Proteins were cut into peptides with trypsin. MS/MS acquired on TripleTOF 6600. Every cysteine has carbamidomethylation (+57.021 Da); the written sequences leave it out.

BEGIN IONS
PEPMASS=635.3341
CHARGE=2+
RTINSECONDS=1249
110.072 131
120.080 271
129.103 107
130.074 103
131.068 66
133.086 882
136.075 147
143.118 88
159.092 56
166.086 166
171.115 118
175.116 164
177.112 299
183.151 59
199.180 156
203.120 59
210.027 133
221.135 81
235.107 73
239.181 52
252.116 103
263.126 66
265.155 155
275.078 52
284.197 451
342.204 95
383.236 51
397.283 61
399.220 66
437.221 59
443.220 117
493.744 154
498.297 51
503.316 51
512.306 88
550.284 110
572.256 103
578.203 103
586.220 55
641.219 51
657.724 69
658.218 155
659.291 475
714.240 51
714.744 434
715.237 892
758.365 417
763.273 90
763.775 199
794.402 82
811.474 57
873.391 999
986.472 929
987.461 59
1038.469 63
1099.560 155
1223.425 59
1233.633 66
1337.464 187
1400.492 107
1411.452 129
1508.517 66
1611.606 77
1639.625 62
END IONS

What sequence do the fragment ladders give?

Converting the precursor at m/z 635.3341 (2+) to neutral mass gives 1268.654 Da.

y series, reading in from the C-terminus, initial value water plus a proton (19.018):
y1 175.116: +156.098 = R
y3 443.220: +268.104 = possibly H + M (order not shown)
y4 572.256: +129.036 = E
y5 659.291: +87.035 = S
y6 758.365: +99.074 = V
y7 873.391: +115.026 = D
y8 986.472: +113.081 = L/I
y9 1099.560: +113.088 = L/I
The gap from the last y ion to the whole peptide (MH+) is 170.10, which corresponds to possibly A + V, or G + L/I (order not shown)

Start at 1.007 (a proton) and follow the b series from the N-terminus:
b2 171.115: +170.108 = possibly A + V, or G + L/I (order not shown)
b3 284.197: +113.082 = L/I
b4 397.283: +113.086 = L/I
b5 512.306: +115.023 = D

Partial sequence: [170.108]LLDVSE[268.104]R. L is written for L/I.

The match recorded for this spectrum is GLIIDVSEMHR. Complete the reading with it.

GL weighs 170.106, for the gap of 170.108.
MH weighs 268.099, for the gap of 268.104.
The whole peptide comes to 1268.655 Da, against 1268.654 measured.

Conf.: 0.99
Annotation: imm. H = 110.072, a2 = 143.118, b2 = 171.115, y1 = 175.116, b3 = 284.197, internal IID = 342.204, b4 = 397.283, y3 = 443.220, y8^2+ = 493.744, b5 = 512.306, y9^2+ = 550.284, y4 = 572.256, y5 = 659.291, y6 = 758.365, y7 = 873.391, y8 = 986.472, y9 = 1099.560